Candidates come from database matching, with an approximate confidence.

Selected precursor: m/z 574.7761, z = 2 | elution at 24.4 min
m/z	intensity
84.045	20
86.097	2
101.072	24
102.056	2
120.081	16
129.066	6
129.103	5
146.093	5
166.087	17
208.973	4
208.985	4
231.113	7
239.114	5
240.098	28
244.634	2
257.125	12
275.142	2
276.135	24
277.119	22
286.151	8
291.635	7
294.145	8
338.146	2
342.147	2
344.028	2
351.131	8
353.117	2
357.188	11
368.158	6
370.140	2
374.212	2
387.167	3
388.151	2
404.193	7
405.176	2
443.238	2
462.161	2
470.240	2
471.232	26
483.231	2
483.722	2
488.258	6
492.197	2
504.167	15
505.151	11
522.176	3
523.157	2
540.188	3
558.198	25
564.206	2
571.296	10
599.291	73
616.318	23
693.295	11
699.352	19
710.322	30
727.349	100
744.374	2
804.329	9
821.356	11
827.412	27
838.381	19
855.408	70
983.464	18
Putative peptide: REANQQQQF (very strong)
Chemical formula: C47H73N17O17
Calculated mass: 1147.5370 Da
Precursor error: +0.5 ppm
Intensity explained: 72%
Backbone bonds with an ion: 7 of 8
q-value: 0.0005
Protein match: Spectrin alpha chain, non-erythrocytic 1 (SPTAN1, Q13813)
Stretches of unproven order: R1-E2
Peak identities: 84.05 (Imm-E-H2O) | 101.07 (Imm-Q) | 102.06 (Imm-E) | 120.08 (Imm-F) | 166.09 (y1) | 257.13 (QQ internal) | 276.14 (y2-H2O) | 277.12 (y2-NH3) | 286.15 (b2) | 291.64 (b5-NH3^2+) | 294.15 (y2) | 357.19 (b3) | 404.19 (y3-H2O) | 405.18 (y3-NH3) | 443.24 (a4) | 471.23 (b4) | 483.23 (b8-H2O^2+) | 483.72 (b8-NH3^2+) | 571.30 (a5) | 599.29 (b5) | 699.35 (a6) | 710.32 (b6-NH3) | 727.35 (b6) | 827.41 (a7) | 838.38 (b7-NH3) | 855.41 (b7) | 983.46 (b8)

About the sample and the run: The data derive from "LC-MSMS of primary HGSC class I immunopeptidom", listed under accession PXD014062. Taxonomy: Homo sapiens. Sample conditions: material: ovarian tumor tissue; clinical group: high-grade serous ovarian carcinoma; extract: MHC class I immunoprecipitated peptides (W6/32). These are peptides measured without any protease digest. MS instrument: Q Exactive HF.